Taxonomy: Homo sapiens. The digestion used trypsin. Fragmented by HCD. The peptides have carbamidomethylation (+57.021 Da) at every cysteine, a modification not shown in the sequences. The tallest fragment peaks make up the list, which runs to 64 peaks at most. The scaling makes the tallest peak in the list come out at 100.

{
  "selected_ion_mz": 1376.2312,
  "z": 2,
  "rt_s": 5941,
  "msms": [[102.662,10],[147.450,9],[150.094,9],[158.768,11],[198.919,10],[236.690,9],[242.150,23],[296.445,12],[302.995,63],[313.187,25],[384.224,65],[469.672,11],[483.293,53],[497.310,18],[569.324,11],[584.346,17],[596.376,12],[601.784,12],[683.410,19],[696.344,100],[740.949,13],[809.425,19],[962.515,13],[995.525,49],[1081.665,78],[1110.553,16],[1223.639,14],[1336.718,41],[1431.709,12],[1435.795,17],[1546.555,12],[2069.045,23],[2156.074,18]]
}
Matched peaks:
696.344,y6+
809.425,y7+
995.525,y9+
1110.553,y10+
1223.639,y11+
1336.718,y12+
1435.795,y13+
2069.045,y18+
2156.074,y19+
242.150,b3+
313.187,b4+
384.224,b5+
483.293,b6+
596.376,b7+
683.410,b8+
Peptide: AAVAAVLSPEEFMVLLDSVLPESAHR, firm, 99%
PTMs: none
Error: +6.0 ppm
Protein's organism: Homo sapiens
Order not fixed by the main ion series: A1-V3, P9-M13, S18-V19, P21-R26